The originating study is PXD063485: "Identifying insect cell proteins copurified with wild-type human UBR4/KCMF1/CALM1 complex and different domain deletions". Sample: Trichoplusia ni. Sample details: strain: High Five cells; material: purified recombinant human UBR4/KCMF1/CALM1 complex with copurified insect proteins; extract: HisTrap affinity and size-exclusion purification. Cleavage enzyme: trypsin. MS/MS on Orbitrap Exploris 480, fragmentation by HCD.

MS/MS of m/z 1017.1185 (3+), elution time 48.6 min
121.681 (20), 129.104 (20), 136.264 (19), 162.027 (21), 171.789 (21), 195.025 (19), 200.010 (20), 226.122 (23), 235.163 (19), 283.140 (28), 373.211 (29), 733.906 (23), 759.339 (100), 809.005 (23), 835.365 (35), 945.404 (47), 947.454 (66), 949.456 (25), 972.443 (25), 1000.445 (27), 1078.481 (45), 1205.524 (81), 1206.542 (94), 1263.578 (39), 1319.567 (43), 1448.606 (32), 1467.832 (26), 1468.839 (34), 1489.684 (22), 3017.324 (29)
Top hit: SRMEMQALMQGPQIENPYGEPC[+57.0215]EPEK [probable]
Modified residues: carbamidomethylation on C22; Formula: C127H201N35O44S4; Theoretical neutral mass: 3048.3449 Da; Mass error: -3.7 ppm; Bond coverage: 10 of 25; Protein's organism: Trichoplusia ni; Observed mass: 3048.334 Da; Stretches of unproven order: S1-L8, P12-I14, P17-Y18, G19-E20, P21-E23, P24-K26
Fragment ions:
373.21  y3
759.34  y6
945.40  y8
1205.52  y10
1319.57  y11
1448.61  y12
947.45  b8
1078.48  b9
1206.54  b10
1263.58  b11
129.10  y1-H2O
226.12  int PQ
283.14  int QGP